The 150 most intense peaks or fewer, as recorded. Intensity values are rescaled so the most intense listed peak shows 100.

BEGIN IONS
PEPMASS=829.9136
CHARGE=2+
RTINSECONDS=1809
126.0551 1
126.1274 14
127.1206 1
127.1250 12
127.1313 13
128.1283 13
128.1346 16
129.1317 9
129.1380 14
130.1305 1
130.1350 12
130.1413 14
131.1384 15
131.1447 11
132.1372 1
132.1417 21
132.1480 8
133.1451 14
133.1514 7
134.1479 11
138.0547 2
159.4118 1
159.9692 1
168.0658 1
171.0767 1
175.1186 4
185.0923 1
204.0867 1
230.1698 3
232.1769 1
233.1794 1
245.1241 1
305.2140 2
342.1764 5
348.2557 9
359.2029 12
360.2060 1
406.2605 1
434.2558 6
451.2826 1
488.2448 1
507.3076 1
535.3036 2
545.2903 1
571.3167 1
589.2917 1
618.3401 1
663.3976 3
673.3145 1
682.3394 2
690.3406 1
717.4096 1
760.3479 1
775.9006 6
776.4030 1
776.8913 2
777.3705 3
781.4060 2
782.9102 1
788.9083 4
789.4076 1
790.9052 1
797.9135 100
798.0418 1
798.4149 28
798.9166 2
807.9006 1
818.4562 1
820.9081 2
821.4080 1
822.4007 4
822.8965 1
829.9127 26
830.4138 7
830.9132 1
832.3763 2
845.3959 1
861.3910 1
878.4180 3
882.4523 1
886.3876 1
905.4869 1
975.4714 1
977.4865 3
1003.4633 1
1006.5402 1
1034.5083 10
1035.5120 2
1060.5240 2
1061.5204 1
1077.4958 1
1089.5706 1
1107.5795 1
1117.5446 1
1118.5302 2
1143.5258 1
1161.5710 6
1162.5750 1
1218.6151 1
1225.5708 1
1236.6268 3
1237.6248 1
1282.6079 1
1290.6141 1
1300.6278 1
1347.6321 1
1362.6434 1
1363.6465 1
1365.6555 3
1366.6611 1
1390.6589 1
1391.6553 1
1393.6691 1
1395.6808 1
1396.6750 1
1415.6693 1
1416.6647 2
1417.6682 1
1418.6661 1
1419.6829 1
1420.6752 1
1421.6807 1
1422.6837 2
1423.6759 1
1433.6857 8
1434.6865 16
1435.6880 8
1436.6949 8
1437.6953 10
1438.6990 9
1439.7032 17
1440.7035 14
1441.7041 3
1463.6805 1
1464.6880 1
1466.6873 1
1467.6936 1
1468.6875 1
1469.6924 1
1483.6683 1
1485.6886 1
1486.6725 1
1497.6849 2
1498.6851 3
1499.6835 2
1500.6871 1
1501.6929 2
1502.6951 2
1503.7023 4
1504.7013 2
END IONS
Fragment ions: 175.12 -> y1+; 359.20 -> y3+; 488.24 -> y4+; 589.29 -> y5+; 690.34 -> y6+; 777.37 -> y7+; 878.42 -> y8+; 977.49 -> y9+; 1225.57 -> y11+; 434.26 -> b1+; 535.30 -> b2+; 682.34 -> b3+; 781.41 -> b4+; 882.45 -> b5+; 1300.63 -> b9+; 245.12 -> y2-NH3+; 342.18 -> y3-NH3+; 673.31 -> y6-NH3+; 760.35 -> y7-NH3+; 861.39 -> y8-NH3+; 1060.52 -> y10-CH4SO+; 1161.57 -> y11-CH4SO+; 618.34 -> b3-CH4SO+; 717.41 -> b4-CH4SO+; 818.46 -> b5-CH4SO+; 905.49 -> b6-CH4SO+; 1006.54 -> b7-CH4SO+; 1107.58 -> b8-CH4SO+; 1236.63 -> b9-CH4SO+; 1282.61 -> b9-H2O+; 1466.69 -> b11-H2O+; 406.26 -> a1+; 507.31 -> a2+; 797.91 -> parent-CH4SO++; 820.91 -> parent-H2O++; 829.91 -> parent++; 305.21 -> whole tag; 126.13 -> tag reporter; 127.12 -> tag reporter; 127.13 -> tag reporter; 127.13 -> tag reporter; 128.13 -> tag reporter; 128.13 -> tag reporter; 129.13 -> tag reporter; 129.14 -> tag reporter; 130.13 -> tag reporter; 130.14 -> tag reporter; 130.14 -> tag reporter; 131.14 -> tag reporter; 131.14 -> tag reporter; 132.14 -> tag reporter; 132.14 -> tag reporter; 132.15 -> tag reporter; 133.15 -> tag reporter; 133.15 -> tag reporter; 134.15 -> tag reporter; 360.21 -> y3+ iso1; 798.41 -> parent-CH4SO++ iso1; 798.92 -> parent-CH4SO++ iso2; 821.41 -> parent-H2O++ iso1; 830.41 -> parent++ iso1; 830.91 -> parent++ iso2; 1061.52 -> y10-CH4SO+ iso1; 1162.58 -> y11-CH4SO+ iso1; 1237.62 -> b9-CH4SO+ iso1; 1467.69 -> b11-H2O+ iso1; 1468.69 -> b11-H2O+ iso2; 1469.69 -> b11-H2O+ iso3
Call: [+304.2071]-ETM[+15.9949]VTSTTEPSR (0.99)
Modified residues: a TMTpro tag on the N-terminus and oxidation on M3 | Chemical formula: C61[13C]7H116N16[15N]2O27S | Precursor error: -1.6 ppm | Intensity explained: 68% | Cleavages seen: 10 of 11 | Source protein: Glucosidase 2 subunit beta (PRKCSH, P14314) | Position in protein: 488-499 | Neutral mass: 1657.813 Da | Order not shown by the fragments: P10-S11

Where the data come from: The biological source of the sample is Homo sapiens. Proteolysis: trypsin. Measured on Orbitrap Exploris 480 (HCD).